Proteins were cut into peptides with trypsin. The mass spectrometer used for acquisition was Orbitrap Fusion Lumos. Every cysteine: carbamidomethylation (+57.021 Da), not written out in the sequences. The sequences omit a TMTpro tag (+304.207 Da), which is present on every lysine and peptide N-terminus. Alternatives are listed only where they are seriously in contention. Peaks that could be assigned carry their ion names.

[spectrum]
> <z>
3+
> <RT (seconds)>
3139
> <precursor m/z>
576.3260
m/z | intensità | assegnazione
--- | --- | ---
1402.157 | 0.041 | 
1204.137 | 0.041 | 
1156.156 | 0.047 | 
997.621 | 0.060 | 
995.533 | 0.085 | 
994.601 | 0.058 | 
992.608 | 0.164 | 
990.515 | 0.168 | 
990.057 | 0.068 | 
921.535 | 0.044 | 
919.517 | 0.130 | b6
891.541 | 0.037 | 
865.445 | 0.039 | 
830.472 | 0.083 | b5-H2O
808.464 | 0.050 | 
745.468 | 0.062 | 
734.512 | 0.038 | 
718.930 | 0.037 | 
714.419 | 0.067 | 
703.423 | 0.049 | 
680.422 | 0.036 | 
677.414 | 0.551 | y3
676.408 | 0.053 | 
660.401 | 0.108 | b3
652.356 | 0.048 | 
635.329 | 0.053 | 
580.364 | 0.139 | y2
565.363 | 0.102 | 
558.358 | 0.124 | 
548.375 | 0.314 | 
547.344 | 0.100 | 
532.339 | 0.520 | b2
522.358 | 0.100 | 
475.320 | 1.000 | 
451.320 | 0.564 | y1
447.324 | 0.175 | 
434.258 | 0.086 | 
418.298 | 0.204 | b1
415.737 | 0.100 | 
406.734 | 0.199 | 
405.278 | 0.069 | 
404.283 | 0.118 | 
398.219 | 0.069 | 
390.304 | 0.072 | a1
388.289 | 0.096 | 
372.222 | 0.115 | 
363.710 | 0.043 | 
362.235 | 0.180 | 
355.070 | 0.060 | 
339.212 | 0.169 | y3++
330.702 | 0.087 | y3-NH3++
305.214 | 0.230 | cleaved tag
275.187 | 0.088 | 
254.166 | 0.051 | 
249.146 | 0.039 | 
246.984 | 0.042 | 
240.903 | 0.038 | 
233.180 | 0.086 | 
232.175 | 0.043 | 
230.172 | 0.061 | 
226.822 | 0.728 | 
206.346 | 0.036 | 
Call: INQTSAMPEK
Match probability: 0.99
Mods: only the fixed ones | Molecular formula: C62[13C]14H129N15[15N]4O23S | Backbone bonds with an ion: 7 of 9 | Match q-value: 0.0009 | Order taken from the database: T4-A6